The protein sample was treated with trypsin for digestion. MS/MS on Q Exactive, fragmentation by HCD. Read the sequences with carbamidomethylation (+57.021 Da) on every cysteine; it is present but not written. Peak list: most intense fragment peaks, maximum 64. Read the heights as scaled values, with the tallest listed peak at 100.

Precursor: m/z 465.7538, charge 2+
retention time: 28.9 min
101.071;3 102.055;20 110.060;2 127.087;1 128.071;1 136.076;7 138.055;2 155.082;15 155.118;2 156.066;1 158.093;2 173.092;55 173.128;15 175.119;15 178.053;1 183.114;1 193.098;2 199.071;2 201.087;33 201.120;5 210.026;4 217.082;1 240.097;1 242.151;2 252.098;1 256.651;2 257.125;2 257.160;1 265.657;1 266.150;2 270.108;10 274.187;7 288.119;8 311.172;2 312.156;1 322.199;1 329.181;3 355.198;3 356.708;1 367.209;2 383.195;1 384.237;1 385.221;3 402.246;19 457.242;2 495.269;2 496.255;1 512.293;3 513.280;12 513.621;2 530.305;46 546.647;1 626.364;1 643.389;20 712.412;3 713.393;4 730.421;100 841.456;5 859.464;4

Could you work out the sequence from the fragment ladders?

Charge 2+ and m/z 465.7538 put the neutral mass of the precursor at 929.493 Da.

y series, read from the C-terminus, beginning at water plus a proton (19.018):
y1 175.119: +156.101 = R
y2 274.187: +99.068 = V
y3 402.246: +128.059 = Q
y4 530.305: +128.059 = Q
y5 643.389: +113.084 = L/I
y6 730.421: +87.032 = S
y7 859.464: +129.043 = E
From the last y ion up to MH+: 71.04 = A

The b series is read from the N-terminus and starts from a proton (1.007):
b2 201.087: +200.080 = possibly A + E (order not shown)
b3 288.119: +87.032 = S

Match = AESLQQVR, mass (calc.) = 929.493 Da. These steps cannot tell L from I.

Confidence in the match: near certain
Peak assignments: y6 = 730.421, a2 = 173.092, y4 = 530.305, b2 = 201.087, y5 = 643.389, imm. E = 102.055, y3 = 402.246, y1 = 175.119, y4-NH3 = 513.280, b3-H2O = 270.108, b3 = 288.119, y2 = 274.187, y7-H2O = 841.456, y7 = 859.464, y6-NH3 = 713.393, imm. Q = 101.071, y4-H2O = 512.293, y3-NH3 = 385.221, y6-H2O = 712.412, internal-SLQ = 329.181, internal-ES-H2O = 199.071, y1-NH3 = 158.093, precursor-NH3++ = 457.242, internal-LQ = 242.151, internal-SLQ-H2O = 311.172, internal-QQ = 257.125, y4++ = 265.657, y5-NH3 = 626.364, internal-ES = 217.082, y3-H2O = 384.237, y2-NH3 = 257.160, y5++ = 322.199, b4-H2O = 383.195, y6-H2O++ = 356.708